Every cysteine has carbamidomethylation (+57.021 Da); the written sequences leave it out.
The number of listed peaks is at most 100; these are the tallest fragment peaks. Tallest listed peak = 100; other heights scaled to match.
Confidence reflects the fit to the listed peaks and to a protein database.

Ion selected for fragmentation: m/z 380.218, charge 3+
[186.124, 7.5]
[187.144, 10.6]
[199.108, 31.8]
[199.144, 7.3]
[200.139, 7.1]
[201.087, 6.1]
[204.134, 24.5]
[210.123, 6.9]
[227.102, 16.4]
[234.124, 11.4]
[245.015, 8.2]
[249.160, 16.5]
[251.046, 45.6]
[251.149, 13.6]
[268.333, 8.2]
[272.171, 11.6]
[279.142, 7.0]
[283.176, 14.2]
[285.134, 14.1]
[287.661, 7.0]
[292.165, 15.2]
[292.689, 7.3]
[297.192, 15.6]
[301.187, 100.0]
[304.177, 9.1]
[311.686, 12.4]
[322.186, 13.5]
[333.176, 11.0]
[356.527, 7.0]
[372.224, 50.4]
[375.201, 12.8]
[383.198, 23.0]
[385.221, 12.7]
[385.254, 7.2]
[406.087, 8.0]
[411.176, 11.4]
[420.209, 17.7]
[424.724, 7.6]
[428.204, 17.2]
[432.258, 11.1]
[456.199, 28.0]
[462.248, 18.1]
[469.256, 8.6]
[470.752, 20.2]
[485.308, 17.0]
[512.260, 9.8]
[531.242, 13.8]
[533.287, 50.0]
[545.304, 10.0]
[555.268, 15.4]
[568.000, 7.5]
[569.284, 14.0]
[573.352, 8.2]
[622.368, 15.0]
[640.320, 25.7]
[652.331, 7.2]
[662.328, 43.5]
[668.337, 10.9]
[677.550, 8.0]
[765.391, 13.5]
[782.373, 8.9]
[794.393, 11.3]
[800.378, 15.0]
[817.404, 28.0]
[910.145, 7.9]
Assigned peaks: 186.12 = y2-H2O | 199.14 = b2 | 204.13 = y2 | 283.18 = y3-H2O | 301.19 = y3 | 311.69 = y6²⁺ | 322.19 = int. HIA | 372.22 = y4 | 385.22 = y7²⁺ | 456.20 = int. GNFH | 469.26 = int. FHIA | 470.75 = y9²⁺ | 485.31 = y5 | 512.26 = int. NFHI | 622.37 = y6
Match: VVGNFHIAPGK - 99%
Modifications: none; Calculated monoisotopic mass: 1137.6295 Da; Measured neutral mass: 1137.632 Da; Order not shown by the fragments: G3-N4, G10-K11

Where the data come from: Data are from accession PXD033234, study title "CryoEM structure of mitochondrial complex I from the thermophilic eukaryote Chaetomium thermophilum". This sample is of Thermochaetoides thermophila origin. Sample conditions: material: purified mitochondrial complex I. Proteolysis: trypsin. Recorded with HCD fragmentation (instrument: Orbitrap Fusion Lumos).